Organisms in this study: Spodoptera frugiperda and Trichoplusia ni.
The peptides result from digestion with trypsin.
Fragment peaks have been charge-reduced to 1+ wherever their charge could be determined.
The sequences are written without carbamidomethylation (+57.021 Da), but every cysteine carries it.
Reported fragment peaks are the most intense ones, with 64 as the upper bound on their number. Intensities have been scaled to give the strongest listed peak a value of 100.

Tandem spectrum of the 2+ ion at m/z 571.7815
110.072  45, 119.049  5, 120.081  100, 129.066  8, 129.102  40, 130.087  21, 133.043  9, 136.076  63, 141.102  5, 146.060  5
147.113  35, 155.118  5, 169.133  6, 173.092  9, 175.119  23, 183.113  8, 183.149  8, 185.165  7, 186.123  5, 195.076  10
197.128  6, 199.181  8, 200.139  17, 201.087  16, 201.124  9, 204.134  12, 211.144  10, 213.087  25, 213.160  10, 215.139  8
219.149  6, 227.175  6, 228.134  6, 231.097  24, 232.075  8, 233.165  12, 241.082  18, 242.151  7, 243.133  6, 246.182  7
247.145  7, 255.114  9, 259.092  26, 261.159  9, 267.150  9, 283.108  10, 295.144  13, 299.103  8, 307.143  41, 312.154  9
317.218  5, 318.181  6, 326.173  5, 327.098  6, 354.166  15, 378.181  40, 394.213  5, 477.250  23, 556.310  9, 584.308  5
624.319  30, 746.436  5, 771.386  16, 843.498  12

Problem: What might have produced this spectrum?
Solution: EELFFVACK [99%]

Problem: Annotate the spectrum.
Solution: immonium F = 120.081; y1-H2O = 129.102; y1-NH3 = 130.087; immonium C(cam) = 133.043; y1 = 147.113; internal EL-CO = 215.139; internal FV-CO = 219.149; a2 = 231.097; internal AC = 232.075; internal LF-CO = 233.165; b2-H2O = 241.082; internal EL = 243.133; internal FV = 247.145; b2 = 259.092; internal LF = 261.159; internal FF-CO = 267.150; internal FF = 295.144; y2 = 307.143; internal FVA = 318.181; b3-H2O = 354.166; y3 = 378.181; internal FFV = 394.213; y4 = 477.250; y5 = 624.319; y6 = 771.386